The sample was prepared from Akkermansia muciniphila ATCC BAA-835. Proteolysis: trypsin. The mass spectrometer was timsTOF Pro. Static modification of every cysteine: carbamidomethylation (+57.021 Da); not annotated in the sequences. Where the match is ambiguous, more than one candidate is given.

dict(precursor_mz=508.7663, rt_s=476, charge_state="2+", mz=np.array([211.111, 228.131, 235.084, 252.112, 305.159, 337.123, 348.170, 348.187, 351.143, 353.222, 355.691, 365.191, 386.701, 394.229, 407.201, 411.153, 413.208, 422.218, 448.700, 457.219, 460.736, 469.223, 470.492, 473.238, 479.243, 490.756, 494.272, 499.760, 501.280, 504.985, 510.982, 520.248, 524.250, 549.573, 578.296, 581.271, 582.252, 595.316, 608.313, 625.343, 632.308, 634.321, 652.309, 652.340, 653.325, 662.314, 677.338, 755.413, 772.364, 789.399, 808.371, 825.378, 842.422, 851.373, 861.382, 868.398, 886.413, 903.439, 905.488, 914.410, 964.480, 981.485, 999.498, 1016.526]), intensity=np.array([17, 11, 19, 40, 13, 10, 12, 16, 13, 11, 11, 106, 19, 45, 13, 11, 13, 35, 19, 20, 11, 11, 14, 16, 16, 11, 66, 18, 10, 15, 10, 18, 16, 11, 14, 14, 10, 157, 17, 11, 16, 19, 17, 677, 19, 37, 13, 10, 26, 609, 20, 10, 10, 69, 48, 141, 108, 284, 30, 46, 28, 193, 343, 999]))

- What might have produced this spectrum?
  LNHGTTAFR
Chance of being right: 99%

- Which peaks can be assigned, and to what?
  {"b2-NH3": 211.111, "b2": 228.131, "y2-NH3": 305.159, "b3-NH3": 348.170, "b3": 365.191, "b4": 422.218, "y4": 494.272, "parent-H2O(2+)": 499.760, "y5-NH3": 578.296, "y5": 595.316, "y6-H2O": 634.321, "y6": 652.340, "b7-H2O": 677.338, "y7-NH3": 772.364, "y7": 789.399, "b8-NH3": 825.378, "b8": 842.422, "y8-NH3": 886.413, "y8": 903.439, "parent": 1016.526}

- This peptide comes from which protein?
  oxoglutarate dehydrogenase (succinyl-transferring) (Amuc_1693, B2UM67), residues 631 to 639.